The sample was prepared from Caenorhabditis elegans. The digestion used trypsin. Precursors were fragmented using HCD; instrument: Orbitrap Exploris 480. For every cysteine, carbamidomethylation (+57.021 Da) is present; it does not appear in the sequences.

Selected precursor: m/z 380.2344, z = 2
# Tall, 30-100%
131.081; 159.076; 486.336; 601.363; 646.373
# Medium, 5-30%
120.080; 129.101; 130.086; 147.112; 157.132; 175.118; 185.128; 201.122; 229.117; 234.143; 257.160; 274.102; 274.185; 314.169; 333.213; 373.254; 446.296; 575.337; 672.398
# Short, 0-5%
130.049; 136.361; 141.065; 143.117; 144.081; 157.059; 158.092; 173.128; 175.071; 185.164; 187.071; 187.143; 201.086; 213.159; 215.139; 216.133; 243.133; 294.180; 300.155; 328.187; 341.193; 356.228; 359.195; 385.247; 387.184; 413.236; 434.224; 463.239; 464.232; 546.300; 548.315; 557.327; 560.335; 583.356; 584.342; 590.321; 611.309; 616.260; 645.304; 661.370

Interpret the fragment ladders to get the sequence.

Since the precursor at m/z 380.2344 has charge 2+, its neutral mass is 758.454 Da.

The y series is read from the C-terminus and starts from water plus a proton (19.018):
y1 147.112: +128.094 = K
y2 234.143: +87.031 = S
y3 333.213: +99.070 = V
y4 446.296: +113.083 = L/I
y5 575.337: +129.041 = E
y6 646.373: +71.036 = A
What remains between the final y ion and the whole peptide (MH+)? 113.09 = L/I

b series | from N-terminus | start H+ (1.007):
b2 185.128: +184.121 = perhaps A + L/I (order unknown)
b3 314.169: +129.041 = E

The peptide in the match is IAELVSK, at 758.454 Da by calculation. These steps cannot tell L from I.

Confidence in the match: 99%
Peaks accounted for:
y6: 646.373
a2: 157.132
y5: 575.337
y2: 234.143
b3: 314.169
b2: 185.128
y4: 446.296
y3: 333.213
y1-H2O: 129.101
y1: 147.112
y1-NH3: 130.086
int. AELV: 413.236
y5-H2O: 557.327
y2-H2O: 216.133
y4-NH3²⁺: 215.139